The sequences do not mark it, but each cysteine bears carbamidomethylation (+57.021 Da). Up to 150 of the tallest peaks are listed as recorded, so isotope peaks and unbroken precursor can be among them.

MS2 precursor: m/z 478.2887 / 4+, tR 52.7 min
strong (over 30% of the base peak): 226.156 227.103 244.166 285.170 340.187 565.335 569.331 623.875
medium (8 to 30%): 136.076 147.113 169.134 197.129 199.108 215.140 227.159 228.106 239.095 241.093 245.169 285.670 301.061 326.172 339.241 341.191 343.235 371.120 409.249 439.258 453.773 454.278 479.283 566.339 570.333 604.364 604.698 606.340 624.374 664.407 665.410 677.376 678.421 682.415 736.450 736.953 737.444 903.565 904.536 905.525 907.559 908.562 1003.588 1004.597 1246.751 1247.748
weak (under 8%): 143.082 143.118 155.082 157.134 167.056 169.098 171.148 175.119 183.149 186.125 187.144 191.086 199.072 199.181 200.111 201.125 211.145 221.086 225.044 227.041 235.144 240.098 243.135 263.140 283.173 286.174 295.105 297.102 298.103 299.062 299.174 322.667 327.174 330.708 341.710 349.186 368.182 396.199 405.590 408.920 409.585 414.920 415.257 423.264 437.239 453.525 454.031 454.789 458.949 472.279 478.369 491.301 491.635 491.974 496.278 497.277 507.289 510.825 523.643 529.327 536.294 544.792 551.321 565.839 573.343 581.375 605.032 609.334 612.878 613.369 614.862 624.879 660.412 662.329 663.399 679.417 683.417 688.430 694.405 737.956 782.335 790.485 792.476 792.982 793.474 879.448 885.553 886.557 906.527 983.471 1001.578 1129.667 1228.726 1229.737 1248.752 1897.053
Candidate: VPEIPKPELPKLPEVPK
Estimated confidence: near certain, 99%
PTMs: none; Calculated mass: 1909.1288 Da; Bonds covered: 14 of 16; Order not fixed by the main ion series: P7-E8, P10-K11
Ion assignments:
m/z 147.113: y1
m/z 169.134: a2
m/z 197.129: b2
m/z 226.156: y2-H2O
m/z 227.159: y2-H2O 13C
m/z 244.166: y2
m/z 245.169: y2 13C
m/z 285.170: y5^2
m/z 285.670: y5^2 13C
m/z 286.174: y5^2 13C2
m/z 326.172: b3
m/z 327.174: b3 13C
m/z 339.241: internal IPK
m/z 340.187: internal PEI
m/z 341.191: internal PEI 13C
m/z 341.710: y6^2
m/z 343.235: y3
m/z 437.239: b8-NH3^2
m/z 439.258: b4
m/z 453.525: y16^4
m/z 453.773: y16^4 13C
m/z 454.278: y8^2
m/z 458.949: y12^3
m/z 472.279: y4
m/z 491.301: y13^3
m/z 491.635: y13^3 13C
m/z 510.825: y9^2
m/z 551.321: y5-H2O
m/z 565.335: internal PEIPK
m/z 566.339: internal PEIPK 13C
m/z 569.331: y5
m/z 570.333: y5 13C
m/z 604.364: y16^3
m/z 604.698: y16^3 13C
m/z 605.032: y16^3 13C2
m/z 614.862: b11^2
m/z 623.875: y11^2
m/z 624.374: y11^2 13C
m/z 624.879: y11^2 13C2
m/z 664.407: b6
m/z 665.410: b6 13C
m/z 678.421: internal PELPKL
m/z 682.415: y6
m/z 683.417: y6 13C
m/z 736.450: y13^2
m/z 736.953: y13^2 13C
m/z 793.474: y7-NH3
m/z 907.559: y8
m/z 908.562: y8 13C
m/z 1003.588: b9
m/z 1004.597: b9 13C
m/z 1228.726: b11
m/z 1229.737: y11-NH3
m/z 1246.751: y11
m/z 1247.748: y11 13C
m/z 1248.752: y11 13C2

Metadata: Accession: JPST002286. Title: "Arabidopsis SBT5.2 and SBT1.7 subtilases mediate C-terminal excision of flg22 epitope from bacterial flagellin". Apoplastic fluid or o-chlorophenol-extracted culture medium proteins (or gel pieces) reduced with TCEP, alkylated, Lys-C/trypsin digested, C18 desalted; flagellin digests extracted without trypsin. Nano-LC C18, Q Exactive DDA, HCD top10. Recorded for this sample: organism: Arabidopsis thaliana; strain: Columbia; material: submerged culture medium; genotype: wild type; medium: B5 liquid medium with 1% sucrose; extract: Lys-C/trypsin digest. Digest: trypsin. Instrument = Q Exactive; fragmentation = HCD.